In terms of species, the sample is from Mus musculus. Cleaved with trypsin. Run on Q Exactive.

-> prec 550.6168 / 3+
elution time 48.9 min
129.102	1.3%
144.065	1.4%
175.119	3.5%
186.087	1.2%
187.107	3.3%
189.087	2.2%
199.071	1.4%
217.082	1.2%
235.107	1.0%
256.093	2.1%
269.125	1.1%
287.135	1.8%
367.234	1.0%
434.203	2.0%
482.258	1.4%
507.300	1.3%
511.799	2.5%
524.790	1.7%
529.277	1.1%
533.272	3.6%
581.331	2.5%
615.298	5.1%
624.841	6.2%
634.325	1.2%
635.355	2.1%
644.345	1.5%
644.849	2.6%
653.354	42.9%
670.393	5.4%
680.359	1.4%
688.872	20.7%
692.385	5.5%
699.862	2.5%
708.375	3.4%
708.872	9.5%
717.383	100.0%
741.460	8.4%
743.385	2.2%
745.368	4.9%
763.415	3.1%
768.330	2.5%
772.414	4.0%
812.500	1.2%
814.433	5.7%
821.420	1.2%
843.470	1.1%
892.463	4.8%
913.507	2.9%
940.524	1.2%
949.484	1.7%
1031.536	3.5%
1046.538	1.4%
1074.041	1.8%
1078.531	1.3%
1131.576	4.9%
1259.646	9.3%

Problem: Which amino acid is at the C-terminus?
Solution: Arginine (R).

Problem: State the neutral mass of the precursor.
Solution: 1648.829 Da, from (m/z − 1.00728) × 3.

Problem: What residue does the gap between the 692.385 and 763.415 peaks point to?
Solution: The gap amounts to 71.030; the matching residue is alanine (A) at residue mass 71.037.

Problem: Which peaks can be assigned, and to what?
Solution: {"175.12": "y1+", "507.30": "y4+", "635.36": "y6+", "692.39": "y7+", "763.42": "y8+", "892.46": "y9+", "524.79": "y10++", "581.33": "y11++", "624.84": "y12++", "653.35": "y13++", "688.87": "y14++", "717.38": "y15++", "217.08": "b2+", "1031.54": "y10-NH3+", "644.35": "y13-H2O++", "644.85": "y13-NH3++", "680.36": "y14-NH3++", "708.38": "y15-H2O++", "708.87": "y15-NH3++", "199.07": "b2-H2O+", "256.09": "b3-H2O+", "189.09": "a2+", "186.09": "int. GAG", "287.14": "int. TGAG"}

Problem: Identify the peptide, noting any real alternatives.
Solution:
#1 DTGAGSIREAGGAFGKR, probability 99%

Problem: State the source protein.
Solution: ATPase inhibitor, mitochondrial (Atp5if1, O35143), residues 34 to 50.